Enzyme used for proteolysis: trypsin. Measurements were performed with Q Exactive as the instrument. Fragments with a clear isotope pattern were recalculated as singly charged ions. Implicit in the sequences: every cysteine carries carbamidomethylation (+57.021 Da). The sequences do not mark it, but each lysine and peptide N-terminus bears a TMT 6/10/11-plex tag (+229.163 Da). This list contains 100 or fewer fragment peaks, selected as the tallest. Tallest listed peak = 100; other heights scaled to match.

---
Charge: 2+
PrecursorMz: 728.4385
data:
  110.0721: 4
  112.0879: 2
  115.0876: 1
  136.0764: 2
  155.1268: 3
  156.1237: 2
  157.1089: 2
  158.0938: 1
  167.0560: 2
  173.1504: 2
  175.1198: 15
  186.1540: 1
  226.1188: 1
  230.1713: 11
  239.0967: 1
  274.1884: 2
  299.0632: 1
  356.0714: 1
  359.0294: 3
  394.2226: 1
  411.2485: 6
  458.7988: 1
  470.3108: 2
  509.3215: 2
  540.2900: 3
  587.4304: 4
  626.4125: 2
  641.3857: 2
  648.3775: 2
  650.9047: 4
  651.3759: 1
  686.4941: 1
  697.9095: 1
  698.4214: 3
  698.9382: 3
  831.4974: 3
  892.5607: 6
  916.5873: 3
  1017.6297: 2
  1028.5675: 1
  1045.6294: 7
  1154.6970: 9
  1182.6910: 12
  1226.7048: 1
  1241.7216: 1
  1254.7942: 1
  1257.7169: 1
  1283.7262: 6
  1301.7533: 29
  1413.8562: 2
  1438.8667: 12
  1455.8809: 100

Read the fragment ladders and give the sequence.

Charge 2+ and m/z 728.4385 put the neutral mass of the precursor at 1454.862 Da.

Start at 19.018 (water plus a proton) and follow the y series from the C-terminus:
y1 175.1198: +156.1020 = R
y2 274.1884: +99.0686 = V
y3 411.2485: +137.0601 = H
y4 540.2900: +129.0415 = E
Delta mass, final y ion to intact peptide (MH+): 915.58 = an unassigned stretch

Beginning at a proton (1.007), read the b ions from the N-terminus:
b1 587.4304: +586.4231 = K(+229.16) with the terminal +229.16
b2 686.4941: +99.0637 = V
b4 916.5873: +230.0932 = a gap that may be E + T, or M + V (this step gives no order)
b5 1045.6294: +129.0421 = E
b6 1182.6910: +137.0616 = H
Interval from the last b ion to the full peptide (MH+ less H2O): 255.17 = a gap that may be R + V (this step gives no order)

These steps get as far as KV{230.0932}EHVR, leaving the gaps open.

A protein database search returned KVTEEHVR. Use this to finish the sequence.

TE weighs 230.090, for the gap of 230.0932.
Its calculated mass is 1454.861 Da, and the precursor gives 1454.862.

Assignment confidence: confident, 99%
Matched peaks: imm H (110.0721), imm R-NH3 (112.0879), y1-H2O (157.1089), y1-NH3 (158.0938), y1 (175.1198), intact tag (230.1713), y2 (274.1884), y3-NH3 (394.2226), y3 (411.2485), b4²⁺ (458.7988), y4 (540.2900), b1 (587.4304), b7²⁺ (641.3857), b2 (686.4941), b4 (916.5873), b5 (1045.6294), a6 (1154.6970), b6 (1182.6910), prec (1455.8809)